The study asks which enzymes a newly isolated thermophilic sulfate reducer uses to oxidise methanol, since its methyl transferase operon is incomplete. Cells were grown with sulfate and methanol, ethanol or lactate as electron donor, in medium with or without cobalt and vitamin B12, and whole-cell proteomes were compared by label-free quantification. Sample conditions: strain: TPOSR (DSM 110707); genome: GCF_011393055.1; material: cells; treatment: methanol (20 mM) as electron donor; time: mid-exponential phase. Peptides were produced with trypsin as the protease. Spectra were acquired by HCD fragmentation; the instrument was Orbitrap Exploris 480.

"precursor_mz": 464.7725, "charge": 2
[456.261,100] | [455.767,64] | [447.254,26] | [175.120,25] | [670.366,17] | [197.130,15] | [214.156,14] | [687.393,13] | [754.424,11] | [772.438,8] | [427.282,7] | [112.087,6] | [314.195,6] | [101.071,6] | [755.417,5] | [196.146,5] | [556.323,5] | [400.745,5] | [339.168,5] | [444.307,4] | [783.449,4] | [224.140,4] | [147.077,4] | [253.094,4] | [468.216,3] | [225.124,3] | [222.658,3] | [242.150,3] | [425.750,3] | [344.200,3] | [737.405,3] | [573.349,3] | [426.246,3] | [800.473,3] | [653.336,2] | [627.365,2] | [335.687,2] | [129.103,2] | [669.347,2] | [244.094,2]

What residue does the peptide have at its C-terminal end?
Arginine, R.

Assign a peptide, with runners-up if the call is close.
QLNEIRR - 99%

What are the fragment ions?
y_1 +R 175.12
y_3 +IR 444.31
y_4 +E 573.35
y_5 +N 687.39
y_5++ 344.20
y_6 +L 800.47
y_6++ 400.75
b_2 +QL 242.15
b_6 754.42
y_2-NH3 314.20
y_3-NH3 427.28
y_4-NH3 556.32
y_5-NH3 670.37
y_5-NH3++ 335.69
y_6-NH3 783.45
b_2-H2O 224.14
b_2-NH3 225.12
b_3-NH3 339.17
b_4-NH3 468.22
a_1 101.07
a_2 214.16
precursor-H2O++ 455.77
precursor-NH3++ 456.26
internal NE 244.09
imm. R-NH3 112.09